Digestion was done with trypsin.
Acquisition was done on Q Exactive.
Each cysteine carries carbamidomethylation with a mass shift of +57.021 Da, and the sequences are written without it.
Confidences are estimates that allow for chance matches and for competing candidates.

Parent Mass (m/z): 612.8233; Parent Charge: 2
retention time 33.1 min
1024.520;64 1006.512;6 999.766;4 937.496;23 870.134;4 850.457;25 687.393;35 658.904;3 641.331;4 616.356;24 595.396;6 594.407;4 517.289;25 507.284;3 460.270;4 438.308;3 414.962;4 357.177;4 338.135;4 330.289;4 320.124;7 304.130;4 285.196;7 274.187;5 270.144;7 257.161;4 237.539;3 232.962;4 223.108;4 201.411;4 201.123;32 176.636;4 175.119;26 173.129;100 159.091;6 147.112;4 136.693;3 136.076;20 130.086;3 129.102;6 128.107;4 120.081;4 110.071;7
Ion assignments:
175.119,y1
274.187,y2
460.270,y3
517.289,y4
616.356,y5
687.393,y6
850.457,y7
937.496,y8
1024.520,y9
201.123,b2
257.161,y2-NH3
1006.512,y9-H2O
270.144,b3-H2O
357.177,b4-H2O
173.129,a2
320.124,SSY-H2O internal
338.135,SSY internal
136.076,imm Y
159.091,imm W
Ranked matches:
1. SLSSYAVGWVR	confident
Chemical formula: C56H85N15O16; Calculated mass: 1223.6299 Da; Mass error: +1.8 ppm; Bond coverage: 9 of 10; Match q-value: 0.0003; Measured neutral mass: 1223.632 Da